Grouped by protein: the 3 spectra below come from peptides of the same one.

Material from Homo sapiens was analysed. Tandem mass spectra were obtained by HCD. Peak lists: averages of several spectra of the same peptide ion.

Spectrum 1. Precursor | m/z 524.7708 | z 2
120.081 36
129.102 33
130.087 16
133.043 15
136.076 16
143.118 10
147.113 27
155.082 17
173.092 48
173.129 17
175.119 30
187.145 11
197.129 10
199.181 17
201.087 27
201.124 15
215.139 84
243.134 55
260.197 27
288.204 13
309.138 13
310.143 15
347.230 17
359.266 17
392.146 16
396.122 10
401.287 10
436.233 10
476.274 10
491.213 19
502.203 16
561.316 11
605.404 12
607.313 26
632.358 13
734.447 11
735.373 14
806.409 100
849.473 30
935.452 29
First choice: LEAQMESLK
Reliability: confident
Matched peaks:
mz,ion
147.113,y1 +K
260.197,y2 +L
347.230,y3 +S
476.274,y4 +E
607.313,y5 +M
735.373,y6 +Q
806.409,y7 +A
935.452,y8 +E
243.134,b2 +LE
129.102,y1-H2O
130.087,y1-NH3
215.139,a2
173.092,int EA-CO
173.129,int SL-CO
201.087,int EA
201.124,int SL

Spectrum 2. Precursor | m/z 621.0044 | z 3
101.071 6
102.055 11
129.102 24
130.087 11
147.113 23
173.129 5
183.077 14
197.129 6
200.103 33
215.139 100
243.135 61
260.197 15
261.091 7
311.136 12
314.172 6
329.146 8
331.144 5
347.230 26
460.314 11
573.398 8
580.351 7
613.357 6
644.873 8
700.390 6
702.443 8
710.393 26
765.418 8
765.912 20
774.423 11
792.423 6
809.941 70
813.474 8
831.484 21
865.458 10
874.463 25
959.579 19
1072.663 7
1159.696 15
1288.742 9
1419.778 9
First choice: LEAQMESLKEELLSLK
Reliability: confident
Matched peaks:
mz,ion
147.113,y1 +K
260.197,y2 +L
347.230,y3 +S
460.314,y4 +L
573.398,y5 +L
702.443,y6 +E
831.484,y7 +E
959.579,y8 +K
1072.663,y9 +L
1159.696,y10 +S
580.351,y10 2+
1288.742,y11 +E
644.873,y11 2+
1419.778,y12 +M
710.393,y12 2+
774.423,y13 2+ +Q
809.941,y14 2+ +A
874.463,y15 2+ +E
243.135,b2 +LE
314.172,b3 +A
129.102,y1-H2O
130.087,y1-NH3
813.474,y7-H2O
765.418,y13-H2O 2+
765.912,y13-NH3 2+
865.458,y15-H2O 2+
215.139,a2
200.103,int AQ
261.091,int ME
311.136,int EAQ-H2O
329.146,int EAQ
331.144,int AQM
101.071,imm Q
102.055,imm E

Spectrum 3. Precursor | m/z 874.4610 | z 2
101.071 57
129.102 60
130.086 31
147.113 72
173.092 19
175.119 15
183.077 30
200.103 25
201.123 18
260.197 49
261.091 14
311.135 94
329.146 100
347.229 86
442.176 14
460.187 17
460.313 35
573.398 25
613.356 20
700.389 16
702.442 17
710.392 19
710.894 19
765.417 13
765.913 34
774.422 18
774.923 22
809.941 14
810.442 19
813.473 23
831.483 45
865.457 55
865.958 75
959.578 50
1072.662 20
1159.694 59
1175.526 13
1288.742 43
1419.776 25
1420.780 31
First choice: EAQMESLKEELLSLK
Reliability: confident
Matched peaks:
mz,ion
147.113,y1 +K
260.197,y2 +L
347.229,y3 +S
460.313,y4 +L
573.398,y5 +L
702.442,y6 +E
831.483,y7 +E
959.578,y8 +K
1072.662,y9 +L
1159.694,y10 +S
1288.742,y11 +E
1419.776,y12 +M
710.392,y12 2+
774.422,y13 2+ +Q
809.941,y14 2+ +A
329.146,b3 +EAQ
460.187,b4 +M
1175.526,b10
129.102,y1-H2O
130.086,y1-NH3
813.473,y7-H2O
765.417,y13-H2O 2+
765.913,y13-NH3 2+
183.077,b2-H2O
311.135,b3-H2O
442.176,b4-H2O
173.092,a2
865.457,prec-H2O 2+
200.103,int AQ
201.123,int SL
261.091,int ME
101.071,imm Q
710.894,y12 2+ isotope
774.923,y13 2+ isotope
810.442,y14 2+ isotope
865.958,prec-H2O 2+ isotope
1420.780,y12 isotope

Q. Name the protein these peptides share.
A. Keratin, type I cuticular Ha3-II (KRT33B, Q14525).

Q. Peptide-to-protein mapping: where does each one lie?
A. LEAQMESLK (176-184), LEAQMESLKEELLSLK (176-191), EAQMESLKEELLSLK (177-191).

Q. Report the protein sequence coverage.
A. Together they cover 16 out of 404 residues (4%).